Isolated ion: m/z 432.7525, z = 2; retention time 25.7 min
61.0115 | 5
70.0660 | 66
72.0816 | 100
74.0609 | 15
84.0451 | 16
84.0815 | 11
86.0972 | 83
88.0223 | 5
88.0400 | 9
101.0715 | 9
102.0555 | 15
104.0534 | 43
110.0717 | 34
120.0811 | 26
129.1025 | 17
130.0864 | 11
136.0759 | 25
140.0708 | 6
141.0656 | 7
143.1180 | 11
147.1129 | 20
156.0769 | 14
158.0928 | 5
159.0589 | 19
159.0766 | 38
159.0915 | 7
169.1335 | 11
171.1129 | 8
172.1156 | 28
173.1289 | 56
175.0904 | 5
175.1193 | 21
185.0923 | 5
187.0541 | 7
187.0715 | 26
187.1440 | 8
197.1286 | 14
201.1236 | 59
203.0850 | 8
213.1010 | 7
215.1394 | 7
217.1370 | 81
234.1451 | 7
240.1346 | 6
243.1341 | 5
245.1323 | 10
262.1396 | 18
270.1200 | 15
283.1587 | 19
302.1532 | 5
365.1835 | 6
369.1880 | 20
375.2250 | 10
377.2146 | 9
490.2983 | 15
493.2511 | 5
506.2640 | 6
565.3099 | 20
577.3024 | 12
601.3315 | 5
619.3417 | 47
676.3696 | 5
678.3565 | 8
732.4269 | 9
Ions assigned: 156.0769 (y1); 213.1010 (y2); 270.1200 (y3); 369.1880 (y4); 565.3099 (y6); 283.1587 (y6(2+)); 201.1236 (b2); 74.0609 (a1); 173.1289 (a2); 70.0660 (P immonium); 72.0816 (V immonium); 110.0717 (H immonium)
Assignment: TVVPVVGGH (99%)
Formula: C39H65N11O11
Calculated mass: 863.4865 Da
Precursor error: +4.6 ppm
Intensity explained: 34%
Backbone bonds with an ion: 6 of 8
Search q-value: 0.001
Order not shown by the fragments: T1-V2, P4-V5

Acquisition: Enzyme used for proteolysis: trypsin. Method used for fragmentation: HCD.